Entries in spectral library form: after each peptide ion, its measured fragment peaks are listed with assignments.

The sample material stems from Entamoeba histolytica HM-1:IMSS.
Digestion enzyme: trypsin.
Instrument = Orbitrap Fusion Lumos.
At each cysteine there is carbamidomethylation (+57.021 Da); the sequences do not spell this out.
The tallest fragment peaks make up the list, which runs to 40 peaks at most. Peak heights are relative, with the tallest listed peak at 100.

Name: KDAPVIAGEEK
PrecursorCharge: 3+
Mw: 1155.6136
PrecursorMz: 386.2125
ions:
  129.0658: 13  # AG internal
  129.1022: 54  # y(1)-H2O
  130.0862: 20  # y(1)-NH3
  136.0756: 16
  143.1178: 11
  147.1129: 30  # y(1)
  157.1337: 6  # IA-CO internal
  175.1189: 17
  181.1338: 9
  185.1289: 6  # IA internal
  187.0715: 14  # DA internal
  221.1447: 6
  240.1344: 13
  242.1503: 8  # IAG internal
  244.1297: 7  # b(2)
  244.1661: 6
  244.2134: 20
  258.1086: 14  # AGE internal
  258.1447: 29  # y(2)-H2O
  276.1553: 31  # y(2)
  284.1241: 9  # DAP internal
  288.2032: 7
  297.1558: 11  # b(3)-H2O
  300.2028: 12
  315.1662: 37  # b(3)
  341.1819: 9
  343.1982: 7
  378.2062: 8
  383.1928: 9  # DAPV internal
  394.2466: 6
  412.2191: 28  # b(4)
  422.2404: 7
  440.2505: 9
  462.2199: 54  # y(4)
  483.2923: 21  # a(5)
  493.2782: 9  # b(5)-H2O
  511.2874: 86  # b(5)
  533.2567: 100  # y(5)
  624.3705: 13  # b(6)
  646.3405: 28  # y(6)
Chance of being right: 99%

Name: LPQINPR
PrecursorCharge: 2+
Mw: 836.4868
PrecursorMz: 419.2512
ions:
  101.0708: 6  # Q immonium
  110.0712: 5
  120.0806: 13
  129.1021: 20
  130.0862: 10
  136.0756: 100
  143.1178: 4
  147.0440: 10
  147.1128: 18
  149.0232: 6
  159.0915: 7
  171.1127: 7
  173.1284: 6
  175.1188: 8  # y(1)
  181.0970: 22
  183.1491: 6  # a(2)
  198.1235: 4
  226.1187: 17
  244.2130: 18
  262.1396: 14
  272.1712: 4  # y(2)
  292.1289: 5
  300.2030: 7
  354.1955: 14  # y(6)-NH3 2+
  362.7087: 59  # y(6) 2+
  368.6942: 9
  375.2242: 9
  386.2149: 6  # y(3)
  388.1586: 4
  499.2985: 26  # y(4)
  545.3287: 22
  568.2899: 4
  575.3301: 7
  610.3304: 6  # y(5)-NH3
  627.3568: 34  # y(5)
  639.3286: 10
  650.2532: 4
  656.3599: 19
  673.3883: 6
  724.4082: 13  # y(6)
Chance of being right: 99%

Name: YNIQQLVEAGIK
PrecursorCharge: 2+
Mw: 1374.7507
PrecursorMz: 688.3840
ions:
  147.1128: 19  # y(1)
  159.0918: 9
  166.0862: 15
  169.1336: 8
  175.1189: 12
  187.1443: 7
  197.1283: 6
  200.1395: 11  # NI-CO internal
  215.1389: 9
  228.1342: 8  # NI internal
  233.0923: 22
  239.1141: 8
  242.1502: 13  # IQ internal
  244.2133: 59
  249.1601: 9
  250.1189: 12  # a(2)
  261.0872: 14  # b(2)-NH3
  267.1336: 7
  278.1136: 100  # b(2)
  300.2031: 27
  317.2183: 12  # y(3)
  346.1764: 11
  353.1821: 6
  370.2086: 8  # IQQ internal
  388.2556: 20  # y(4)
  391.1979: 14  # b(3)
  484.2846: 8  # y(9)-H2O 2+
  517.2980: 21  # y(5)
  616.3665: 24  # y(6)
  729.4506: 30  # y(7)
  746.3940: 11
  839.4979: 6  # y(8)-H2O
  840.4840: 18  # y(8)-NH3
  855.5099: 7
  856.5165: 7
  857.5098: 35  # y(8)
  968.5417: 25  # y(9)-NH3
  985.5668: 37  # y(9)
  1098.6497: 31  # y(10)
  1223.6666: 9
Chance of being right: 99%

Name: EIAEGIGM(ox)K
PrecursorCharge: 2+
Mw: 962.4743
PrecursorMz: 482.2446
ions:
  101.0709: 4
  102.0548: 25  # a(1)
  120.0807: 6
  129.0658: 12
  129.1021: 29  # y(1)-H2O
  130.0861: 8  # y(1)-NH3
  136.0756: 16
  147.1128: 18  # y(1)
  170.1179: 5
  173.0920: 15  # AE-CO internal
  175.1189: 6
  187.1443: 3
  197.1284: 44
  201.0871: 23  # AE internal
  205.0641: 4  # GM(ox) internal
  215.1390: 100  # a(2)
  225.1232: 9  # b(2)-H2O
  233.1324: 4
  237.1234: 6
  243.1342: 13  # b(2)
  244.2132: 27
  258.1085: 13  # AEG internal
  268.1659: 4
  287.1712: 15  # y(3)-CH4SO
  294.1486: 9  # y(2)
  296.1605: 13  # b(3)-H2O
  300.2033: 9
  343.1712: 4
  351.1696: 37  # y(3)
  400.2552: 4  # y(4)-CH4SO
  457.2771: 35  # y(5)-CH4SO
  464.2536: 6  # y(4)
  521.2748: 42  # y(5)
  568.3073: 10
  586.3192: 16  # y(6)-CH4SO
  632.3071: 10  # y(6)-H2O
  650.3172: 20  # y(6)
  657.3558: 48  # y(7)-CH4SO
  698.3149: 4
  721.3535: 45  # y(7)
Chance of being right: 99%